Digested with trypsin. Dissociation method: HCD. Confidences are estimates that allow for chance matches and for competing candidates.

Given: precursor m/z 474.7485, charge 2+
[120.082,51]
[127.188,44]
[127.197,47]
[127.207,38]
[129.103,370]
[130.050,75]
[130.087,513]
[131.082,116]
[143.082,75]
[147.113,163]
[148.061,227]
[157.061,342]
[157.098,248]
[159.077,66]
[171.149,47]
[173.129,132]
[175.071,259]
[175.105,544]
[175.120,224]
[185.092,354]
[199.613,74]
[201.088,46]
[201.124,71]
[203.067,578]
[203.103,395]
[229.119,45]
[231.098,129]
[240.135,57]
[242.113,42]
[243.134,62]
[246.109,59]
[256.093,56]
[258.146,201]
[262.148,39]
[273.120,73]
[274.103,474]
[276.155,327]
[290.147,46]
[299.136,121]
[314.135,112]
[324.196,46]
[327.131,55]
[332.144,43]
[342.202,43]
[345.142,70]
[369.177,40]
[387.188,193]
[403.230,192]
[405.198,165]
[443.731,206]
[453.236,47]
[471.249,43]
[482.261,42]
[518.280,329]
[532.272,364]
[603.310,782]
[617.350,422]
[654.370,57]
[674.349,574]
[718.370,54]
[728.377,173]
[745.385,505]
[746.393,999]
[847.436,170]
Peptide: TTEVLEEK 0.99
PTMs: none
Matched intensity: 47%
Backbone bonds with an ion: 7 of 7
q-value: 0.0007
Observed mass: 947.482 Da
Order not fixed by the main ion series: none
Annotated peaks: {"129.103": "y1-H2O+", "130.087": "y1-NH3+", "147.113": "y1+", "175.105": "a2+", "185.092": "b2-H2O+", "201.124": "internal-EV-CO", "203.103": "b2+", "229.119": "internal-EV", "231.098": "internal-TE", "243.134": "internal-LE", "258.146": "y2-H2O+", "276.155": "y2+", "314.135": "b3-H2O+", "332.144": "b3+", "342.202": "internal-EVL", "387.188": "y3-H2O+", "405.198": "y3+", "471.249": "internal-EVLE", "518.280": "y4+", "617.350": "y5+", "728.377": "y6-H2O+", "746.393": "y6+", "847.436": "y7+"}